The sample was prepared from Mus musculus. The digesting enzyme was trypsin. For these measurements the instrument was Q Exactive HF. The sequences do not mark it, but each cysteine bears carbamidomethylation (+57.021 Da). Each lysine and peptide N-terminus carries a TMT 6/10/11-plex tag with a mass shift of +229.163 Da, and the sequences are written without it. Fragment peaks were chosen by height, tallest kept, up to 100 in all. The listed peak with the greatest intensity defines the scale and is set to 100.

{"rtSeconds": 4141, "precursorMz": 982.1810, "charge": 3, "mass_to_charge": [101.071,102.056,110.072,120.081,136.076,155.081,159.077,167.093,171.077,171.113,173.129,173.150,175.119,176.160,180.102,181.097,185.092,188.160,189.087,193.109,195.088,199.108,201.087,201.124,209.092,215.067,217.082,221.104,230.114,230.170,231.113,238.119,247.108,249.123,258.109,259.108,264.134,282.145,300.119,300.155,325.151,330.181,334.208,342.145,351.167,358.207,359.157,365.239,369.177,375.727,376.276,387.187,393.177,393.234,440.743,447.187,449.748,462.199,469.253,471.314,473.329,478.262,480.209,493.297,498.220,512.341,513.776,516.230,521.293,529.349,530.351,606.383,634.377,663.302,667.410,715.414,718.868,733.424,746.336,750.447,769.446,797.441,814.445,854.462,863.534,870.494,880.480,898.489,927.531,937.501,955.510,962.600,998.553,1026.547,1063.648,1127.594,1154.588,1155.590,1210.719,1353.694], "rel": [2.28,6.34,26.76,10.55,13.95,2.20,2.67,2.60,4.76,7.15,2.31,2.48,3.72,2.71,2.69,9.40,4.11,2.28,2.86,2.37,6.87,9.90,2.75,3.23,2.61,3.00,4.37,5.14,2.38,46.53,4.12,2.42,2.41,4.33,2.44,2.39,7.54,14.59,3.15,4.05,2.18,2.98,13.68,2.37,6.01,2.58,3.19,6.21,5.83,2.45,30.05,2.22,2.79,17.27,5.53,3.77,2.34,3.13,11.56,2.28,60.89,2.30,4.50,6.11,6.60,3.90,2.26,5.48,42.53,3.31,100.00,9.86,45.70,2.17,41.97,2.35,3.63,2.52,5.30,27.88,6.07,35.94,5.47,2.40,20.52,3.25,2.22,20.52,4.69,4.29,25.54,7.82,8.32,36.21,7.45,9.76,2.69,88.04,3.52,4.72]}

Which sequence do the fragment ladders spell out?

Charge 3+ and m/z 982.1810 put the neutral mass of the precursor at 2943.521 Da.

Reading the y ions from the C-terminus, with water plus a proton (19.018) as the start:
y1 376.276: +357.258 = K(+229.16)
y2 473.329: +97.053 = P
y3 530.351: +57.022 = G
y4 667.410: +137.059 = H
y5 814.445: +147.035 = M(+15.99)
y6 927.531: +113.086 = L/I
End of the y ladder to MH+: 2017.00 = unidentified residues

b series, read from the N-terminus, beginning at a proton (1.007):
b1 393.234: +392.227 = Y with the terminal +229.16
b2 521.293: +128.059 = Q
b3 634.377: +113.084 = L/I
b4 797.441: +163.064 = Y
b5 898.489: +101.048 = T
b6 955.510: +57.021 = G
b7 1026.547: +71.037 = A
b8 1155.590: +129.043 = E
b10 1353.694: +198.104 = possibly P + T

Joining the ladders at b 1353.694 and y 927.531: 664.31 = unidentified residues

From these steps alone: YQLYTGAE[gap 198.104][gap 664.31]LM[Oxidation]HGPK. Mass does not tell L from I, so L stands for either.

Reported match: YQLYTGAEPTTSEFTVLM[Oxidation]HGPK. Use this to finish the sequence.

198.104: PT, 198.100 by calculation
664.31: TSEFTV, 664.307 by calculation
Peptide mass: 2943.509 Da (calculated).

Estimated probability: 0.99
Labelled peaks:
mz,ion
376.28,y1
473.33,y2
530.35,y3
667.41,y4
334.21,y4++
814.45,y5
927.53,y6
393.23,b1
521.29,b2
634.38,b3
797.44,b4
898.49,b5
955.51,b6
1026.55,b7
1155.59,b8
1353.69,b10
512.34,y3-H2O
750.45,y5-CH4SO
863.53,y6-CH4SO
962.60,y7-CH4SO
1063.65,y8-CH4SO
1210.72,y9-CH4SO
880.48,b5-H2O
937.50,b6-H2O
365.24,a1
493.30,a2
606.38,a3
769.45,a4
870.49,a5
998.55,a7
1127.59,a8
155.08,int GP
159.08,int TG
167.09,int HG-CO
171.08,int TS-H2O
171.11,int PT-CO
173.13,int TV-CO
181.10,int PT-H2O
189.09,int TS
195.09,int HG
199.11,int PT
201.09,int AE
201.12,int TV
217.08,int SE
230.11,int TGA
231.11,int FT-H2O
249.12,int FT
258.11,int GAE
282.15,int PTT-H2O
300.16,int PTT
359.16,int TGAE
387.19,int PTTS
393.18,int YTGA
516.23,int PTTSE
663.30,int PTTSEF
101.07,imm(Q)
102.06,imm(E)
110.07,imm(H)
120.08,imm(F)
136.08,imm(Y)
230.17,intact tag